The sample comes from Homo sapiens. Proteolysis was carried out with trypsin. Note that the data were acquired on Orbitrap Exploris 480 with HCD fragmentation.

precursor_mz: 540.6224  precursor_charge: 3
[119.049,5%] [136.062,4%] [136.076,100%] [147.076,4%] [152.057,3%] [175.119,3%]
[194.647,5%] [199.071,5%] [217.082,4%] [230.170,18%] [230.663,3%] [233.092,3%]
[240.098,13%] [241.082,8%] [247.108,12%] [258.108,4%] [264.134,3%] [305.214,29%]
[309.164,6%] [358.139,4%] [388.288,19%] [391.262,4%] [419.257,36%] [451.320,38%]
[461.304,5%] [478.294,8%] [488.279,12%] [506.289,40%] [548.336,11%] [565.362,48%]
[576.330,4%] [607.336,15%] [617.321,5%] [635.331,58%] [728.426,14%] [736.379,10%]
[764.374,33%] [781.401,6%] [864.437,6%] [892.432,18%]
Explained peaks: 451.320 is y1 | 565.362 is y2 | 728.426 is y3 | 419.257 is b1 | 506.289 is b2 | 635.331 is b3 | 764.374 is b4 | 892.432 is b5 | 548.336 is y2-17 | 488.279 is b2-18 | 617.321 is b3-18 | 391.262 is a1 | 478.294 is a2 | 607.336 is a3 | 736.379 is a4 | 864.437 is a5 | 199.071 is SE-18 internal | 217.082 is SE internal | 240.098 is EQ-18 internal | 258.108 is EQ internal | 136.076 is imm Y | 305.214 is tag ion
Assignment: (tmtpro)-NSEEQYNK(tmtpro)
Certainty: confident
Modified residues: a TMTpro tag on the N-terminus and a TMTpro tag on K8 | Bonds covered: 7 of 7 | Protein: Exosome RNA helicase MTR4 (MTREX, P42285) | Residues: 607-614 | Order not fixed by the main ion series: none